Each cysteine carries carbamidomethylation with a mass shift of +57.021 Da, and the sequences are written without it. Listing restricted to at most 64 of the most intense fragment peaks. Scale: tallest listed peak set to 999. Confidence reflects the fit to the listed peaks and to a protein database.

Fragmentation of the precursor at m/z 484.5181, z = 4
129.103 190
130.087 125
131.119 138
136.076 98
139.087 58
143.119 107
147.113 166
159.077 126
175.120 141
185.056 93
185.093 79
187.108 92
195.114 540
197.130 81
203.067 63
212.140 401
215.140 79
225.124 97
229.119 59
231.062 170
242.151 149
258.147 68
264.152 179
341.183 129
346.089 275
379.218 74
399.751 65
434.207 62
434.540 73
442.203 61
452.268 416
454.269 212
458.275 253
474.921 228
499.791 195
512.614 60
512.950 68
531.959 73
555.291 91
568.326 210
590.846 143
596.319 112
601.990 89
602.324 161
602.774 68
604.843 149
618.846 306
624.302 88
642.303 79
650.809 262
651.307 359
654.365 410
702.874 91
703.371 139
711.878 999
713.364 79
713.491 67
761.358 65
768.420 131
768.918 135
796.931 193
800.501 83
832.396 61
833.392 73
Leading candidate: IQTGLDATHAERAIPVSR (99%)
Mods: none
Chemical formula: C82H139N27O27
Mass error: +5.1 ppm
Cleavages seen: 11 of 17
Protein: Alpha-crystallin A chain (CRYAA, P02489)
Residues: 146-163
Species: Homo sapiens
Precursor neutral mass: 1934.043 Da
Order taken from the database: I1-Q2, A10-E11, R12-I14, P15-S17
Peak identities:
y1	175.120
b2-17	225.124
b2	242.151
y10^3	379.218
y7^2	399.751
y4	458.275
y13^3	474.921
y9^2	499.791
y14^3	512.614
y14^3 iso1	512.950
y10^2	568.326
y11^2	618.846
y12^2	654.365
y13-18^2	702.874
y13-17^2	703.371
y13^2	711.878
y14^2	768.420
y14^2 iso1	768.918
y15^2	796.931

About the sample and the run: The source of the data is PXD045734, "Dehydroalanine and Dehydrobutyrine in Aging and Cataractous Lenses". The biological source of the sample is Homo sapiens. Sample conditions: material: lens fiber cells; extract: urea-insoluble fraction; lens region: outer nucleus. Enzyme used for proteolysis: trypsin. The instrument was Q Exactive, and the fragmentation method was HCD.